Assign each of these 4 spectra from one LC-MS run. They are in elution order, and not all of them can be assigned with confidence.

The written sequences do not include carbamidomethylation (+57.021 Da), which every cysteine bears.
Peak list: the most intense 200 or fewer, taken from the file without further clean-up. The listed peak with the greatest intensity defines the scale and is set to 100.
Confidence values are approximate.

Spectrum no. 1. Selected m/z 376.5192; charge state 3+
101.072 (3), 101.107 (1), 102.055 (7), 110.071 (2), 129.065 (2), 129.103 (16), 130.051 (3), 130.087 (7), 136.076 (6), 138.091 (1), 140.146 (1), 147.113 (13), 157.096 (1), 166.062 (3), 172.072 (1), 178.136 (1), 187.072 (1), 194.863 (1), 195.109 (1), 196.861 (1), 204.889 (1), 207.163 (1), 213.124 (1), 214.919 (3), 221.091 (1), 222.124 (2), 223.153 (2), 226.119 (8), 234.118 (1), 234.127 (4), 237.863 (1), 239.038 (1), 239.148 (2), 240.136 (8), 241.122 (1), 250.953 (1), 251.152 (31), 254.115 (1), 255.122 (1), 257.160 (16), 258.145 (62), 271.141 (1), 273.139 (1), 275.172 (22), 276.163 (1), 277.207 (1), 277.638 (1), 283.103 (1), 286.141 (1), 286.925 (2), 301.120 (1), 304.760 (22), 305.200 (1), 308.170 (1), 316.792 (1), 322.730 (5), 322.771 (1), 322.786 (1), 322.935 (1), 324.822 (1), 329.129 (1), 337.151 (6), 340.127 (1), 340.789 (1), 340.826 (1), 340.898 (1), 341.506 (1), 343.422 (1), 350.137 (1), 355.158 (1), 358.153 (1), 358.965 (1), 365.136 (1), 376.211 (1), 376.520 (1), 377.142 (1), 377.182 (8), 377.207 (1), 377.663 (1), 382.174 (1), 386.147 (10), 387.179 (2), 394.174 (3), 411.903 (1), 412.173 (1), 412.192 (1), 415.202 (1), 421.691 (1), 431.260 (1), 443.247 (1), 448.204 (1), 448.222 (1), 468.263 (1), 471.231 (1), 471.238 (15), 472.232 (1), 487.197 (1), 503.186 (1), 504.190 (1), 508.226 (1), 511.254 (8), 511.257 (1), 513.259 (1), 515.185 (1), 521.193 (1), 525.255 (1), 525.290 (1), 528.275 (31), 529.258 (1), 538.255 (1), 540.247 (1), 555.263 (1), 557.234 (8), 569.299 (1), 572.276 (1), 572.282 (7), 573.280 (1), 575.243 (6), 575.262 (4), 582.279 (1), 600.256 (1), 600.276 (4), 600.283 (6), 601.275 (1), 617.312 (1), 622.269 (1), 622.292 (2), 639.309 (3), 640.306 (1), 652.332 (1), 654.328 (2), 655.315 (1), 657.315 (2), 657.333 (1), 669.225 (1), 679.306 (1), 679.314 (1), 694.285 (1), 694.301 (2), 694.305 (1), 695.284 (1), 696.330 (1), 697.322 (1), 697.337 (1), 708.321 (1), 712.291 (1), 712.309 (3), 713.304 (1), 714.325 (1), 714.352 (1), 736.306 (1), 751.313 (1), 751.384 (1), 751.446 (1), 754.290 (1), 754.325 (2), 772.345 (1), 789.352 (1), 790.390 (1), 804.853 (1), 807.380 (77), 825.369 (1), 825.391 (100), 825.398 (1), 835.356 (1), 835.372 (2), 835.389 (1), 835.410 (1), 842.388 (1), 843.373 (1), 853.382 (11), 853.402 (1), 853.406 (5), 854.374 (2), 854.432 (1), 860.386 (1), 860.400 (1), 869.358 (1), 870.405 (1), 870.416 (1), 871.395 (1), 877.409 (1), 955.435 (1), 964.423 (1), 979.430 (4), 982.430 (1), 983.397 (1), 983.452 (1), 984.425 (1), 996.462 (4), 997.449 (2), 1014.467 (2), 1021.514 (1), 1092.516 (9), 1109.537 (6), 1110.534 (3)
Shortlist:
* LHYGEN[Ammonia-loss]GVQK, probability 0.70
* another sequence or form, probability 0.30
Fragment matches:
147.113 → y1
275.172 → y2
138.091 → y2++
431.260 → y4
528.275 → y5
657.315 → y6
714.352 → y7
877.409 → y8
1014.467 → y9
251.152 → b2
471.238 → b4
600.276 → b5
754.325 → b7
853.382 → b8
129.103 → y1-H2O
130.087 → y1-NH3
257.160 → y2-H2O
258.145 → y2-NH3
511.254 → y5-NH3
639.309 → y6-H2O
696.330 → y7-H2O
697.322 → y7-NH3
860.386 → y8-NH3
996.462 → y9-H2O
997.449 → y9-NH3
582.279 → b5-H2O
736.306 → b7-H2O
835.372 → b8-H2O
964.423 → b9-NH3
223.153 → a2
572.282 → a5
825.391 → a8
376.520 → precursor+++
254.115 → internal-N[Ammonia-loss]GV
350.137 → internal-YGE
358.153 → internal-HYG
382.174 → internal-N[Ammonia-loss]GVQ
487.197 → internal-HYGE
101.072 → imm. Q
101.107 → imm. K
102.055 → imm. E
110.071 → imm. H
136.076 → imm. Y
601.275 → b5 isotope
640.306 → y6-H2O isotope

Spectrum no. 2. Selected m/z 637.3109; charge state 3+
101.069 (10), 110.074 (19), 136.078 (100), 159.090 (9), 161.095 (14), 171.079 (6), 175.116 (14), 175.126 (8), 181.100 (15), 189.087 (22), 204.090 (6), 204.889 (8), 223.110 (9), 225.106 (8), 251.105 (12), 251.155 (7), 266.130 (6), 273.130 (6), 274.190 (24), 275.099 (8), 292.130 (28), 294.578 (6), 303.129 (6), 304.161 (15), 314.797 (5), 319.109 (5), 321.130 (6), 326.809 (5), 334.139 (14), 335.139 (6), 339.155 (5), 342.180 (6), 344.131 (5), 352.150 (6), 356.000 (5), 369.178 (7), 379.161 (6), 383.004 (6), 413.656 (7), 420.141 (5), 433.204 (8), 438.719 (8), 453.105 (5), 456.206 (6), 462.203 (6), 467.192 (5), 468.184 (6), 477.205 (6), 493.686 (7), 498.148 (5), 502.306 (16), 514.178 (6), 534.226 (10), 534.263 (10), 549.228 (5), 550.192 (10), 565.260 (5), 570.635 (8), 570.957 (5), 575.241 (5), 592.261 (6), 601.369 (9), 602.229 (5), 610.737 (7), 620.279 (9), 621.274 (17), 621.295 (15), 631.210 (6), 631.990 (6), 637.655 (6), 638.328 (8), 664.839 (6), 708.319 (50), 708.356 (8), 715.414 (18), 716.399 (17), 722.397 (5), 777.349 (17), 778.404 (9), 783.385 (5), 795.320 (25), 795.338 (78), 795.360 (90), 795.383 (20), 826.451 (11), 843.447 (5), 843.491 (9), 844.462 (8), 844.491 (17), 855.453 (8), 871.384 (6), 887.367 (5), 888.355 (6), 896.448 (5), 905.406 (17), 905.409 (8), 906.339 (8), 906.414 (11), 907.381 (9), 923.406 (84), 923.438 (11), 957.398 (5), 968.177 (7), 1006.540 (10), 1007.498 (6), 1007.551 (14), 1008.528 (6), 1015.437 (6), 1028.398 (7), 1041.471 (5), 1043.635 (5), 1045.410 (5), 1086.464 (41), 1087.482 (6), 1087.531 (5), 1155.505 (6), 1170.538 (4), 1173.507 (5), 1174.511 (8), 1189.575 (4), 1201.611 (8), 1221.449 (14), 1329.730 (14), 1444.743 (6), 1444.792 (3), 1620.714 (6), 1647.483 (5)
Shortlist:
* N[Deamidated]SHQNKGHYQNVVEVR, probability 0.25
* NSHQ[Deamidated]NKGHYQNVVEVR, probability 0.25
* NSHQNKGHYQN[Deamidated]VVEVR, probability 0.20
* NSHQN[Deamidated]KGHYQNVVEVR, probability 0.10
* another sequence or form, probability 0.20
Same sequence; the site is what is uncertain.
Fragment matches (best match):
175.116 → y1
274.190 → y2
502.306 → y4
601.369 → y5
715.414 → y6
1006.540 → y8
468.184 → b4
826.451 → y7-NH3
887.367 → b8-NH3
110.074 → imm. H
136.078 → imm. Y

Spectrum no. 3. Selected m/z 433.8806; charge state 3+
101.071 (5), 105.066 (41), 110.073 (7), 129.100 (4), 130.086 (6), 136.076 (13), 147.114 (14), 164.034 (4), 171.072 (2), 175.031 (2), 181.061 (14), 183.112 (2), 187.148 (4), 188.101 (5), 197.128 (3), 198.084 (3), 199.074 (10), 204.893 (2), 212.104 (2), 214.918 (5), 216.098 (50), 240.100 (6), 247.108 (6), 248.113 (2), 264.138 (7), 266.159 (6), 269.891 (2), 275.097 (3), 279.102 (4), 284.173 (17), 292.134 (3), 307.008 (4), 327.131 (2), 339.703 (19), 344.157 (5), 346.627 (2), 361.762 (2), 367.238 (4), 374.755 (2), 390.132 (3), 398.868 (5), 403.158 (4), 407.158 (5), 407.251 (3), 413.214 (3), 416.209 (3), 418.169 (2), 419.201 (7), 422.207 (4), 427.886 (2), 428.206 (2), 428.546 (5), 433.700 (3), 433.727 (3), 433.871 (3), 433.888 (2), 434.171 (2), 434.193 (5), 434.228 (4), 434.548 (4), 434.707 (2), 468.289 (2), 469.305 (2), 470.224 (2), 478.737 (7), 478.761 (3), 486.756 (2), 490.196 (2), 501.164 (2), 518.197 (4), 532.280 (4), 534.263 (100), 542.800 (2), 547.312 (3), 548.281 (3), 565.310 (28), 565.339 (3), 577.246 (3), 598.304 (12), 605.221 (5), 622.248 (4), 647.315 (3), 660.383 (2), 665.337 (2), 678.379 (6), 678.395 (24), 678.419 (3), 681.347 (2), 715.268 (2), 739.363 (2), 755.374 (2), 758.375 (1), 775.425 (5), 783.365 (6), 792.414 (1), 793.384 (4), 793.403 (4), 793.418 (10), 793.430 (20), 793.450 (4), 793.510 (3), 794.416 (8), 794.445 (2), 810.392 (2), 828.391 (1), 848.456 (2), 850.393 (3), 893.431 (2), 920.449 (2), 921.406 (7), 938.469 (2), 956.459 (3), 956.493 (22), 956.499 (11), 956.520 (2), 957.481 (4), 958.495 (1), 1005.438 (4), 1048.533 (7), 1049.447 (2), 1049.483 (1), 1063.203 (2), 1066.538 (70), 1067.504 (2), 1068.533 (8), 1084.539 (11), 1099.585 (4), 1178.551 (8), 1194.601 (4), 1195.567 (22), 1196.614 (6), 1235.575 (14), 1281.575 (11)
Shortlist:
* SQQYDLN[Ammonia-loss]ALHK, probability 0.70
* another sequence or form, probability 0.30
Fragment matches:
147.114 → y1
284.173 → y2
468.289 → y4
565.310 → y5
678.395 → y6
339.703 → y6++
793.418 → y7
956.493 → y8
478.737 → y8++
1084.539 → y9
216.098 → b2
344.157 → b3
622.248 → b5
130.086 → y1-NH3
266.159 → y2-H2O
548.281 → y5-NH3
775.425 → y7-H2O
938.469 → y8-H2O
470.224 → y8-NH3++
1066.538 → y9-H2O
1067.504 → y9-NH3
534.263 → y9-NH3++
1194.601 → y10-H2O
1195.567 → y10-NH3
598.304 → y10-NH3++
198.084 → b2-H2O
199.074 → b2-NH3
327.131 → b3-NH3
490.196 → b4-NH3
605.221 → b5-NH3
188.101 → a2
427.886 → precursor-H2O+++
428.206 → precursor-NH3+++
407.158 → internal-QYD
419.201 → internal-N[Ammonia-loss]ALH
101.071 → imm. Q
110.073 → imm. H
136.076 → imm. Y

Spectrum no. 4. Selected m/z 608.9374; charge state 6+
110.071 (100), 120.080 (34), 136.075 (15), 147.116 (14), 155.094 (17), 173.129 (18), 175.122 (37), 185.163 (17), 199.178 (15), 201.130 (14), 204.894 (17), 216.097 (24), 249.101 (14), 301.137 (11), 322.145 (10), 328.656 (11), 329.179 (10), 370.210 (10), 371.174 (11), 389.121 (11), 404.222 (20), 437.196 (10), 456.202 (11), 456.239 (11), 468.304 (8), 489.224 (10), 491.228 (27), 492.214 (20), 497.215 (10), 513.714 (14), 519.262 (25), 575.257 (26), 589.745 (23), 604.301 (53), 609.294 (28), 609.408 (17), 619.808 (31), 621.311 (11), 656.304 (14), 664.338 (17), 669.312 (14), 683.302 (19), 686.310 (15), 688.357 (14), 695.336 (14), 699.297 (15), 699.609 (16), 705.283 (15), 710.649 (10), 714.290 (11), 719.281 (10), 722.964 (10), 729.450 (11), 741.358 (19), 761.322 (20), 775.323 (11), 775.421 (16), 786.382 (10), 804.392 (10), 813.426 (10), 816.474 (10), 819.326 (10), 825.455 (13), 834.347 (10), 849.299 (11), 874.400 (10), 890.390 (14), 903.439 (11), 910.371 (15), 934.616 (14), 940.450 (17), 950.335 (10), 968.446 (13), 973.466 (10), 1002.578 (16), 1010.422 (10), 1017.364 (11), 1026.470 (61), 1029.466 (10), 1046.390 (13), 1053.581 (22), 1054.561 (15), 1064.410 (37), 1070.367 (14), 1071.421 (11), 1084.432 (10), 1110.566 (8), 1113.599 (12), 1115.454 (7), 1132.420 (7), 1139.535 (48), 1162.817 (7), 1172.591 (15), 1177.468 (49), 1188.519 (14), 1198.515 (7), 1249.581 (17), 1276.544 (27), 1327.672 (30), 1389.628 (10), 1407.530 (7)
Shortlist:
* HQHGSHGGLDIVIIEEEDDSDHHLAQHLSNDR plus a calcium ion in place of two protons (+37.947 Da), site not determined, probability 0.40
* another sequence or form, probability 0.60
Fragment matches:
175.122 → y1
491.228 → y4
604.301 → y5
741.358 → y6
940.450 → y8
1327.672 → y11
664.338 → y11++
1064.410 → b10
1177.468 → b11
1276.544 → b12
1389.628 → b13
1172.591 → y10-H2O
249.101 → b2-NH3
1046.390 → b10-H2O
686.310 → b13-H2O++
110.071 → imm. H

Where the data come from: The study covers Pan troglodytes and Pongo pygmaeus. Recorded for this sample: material: seminal plasma. The protein sample was treated with trypsin for digestion. Data were collected on Orbitrap Fusion.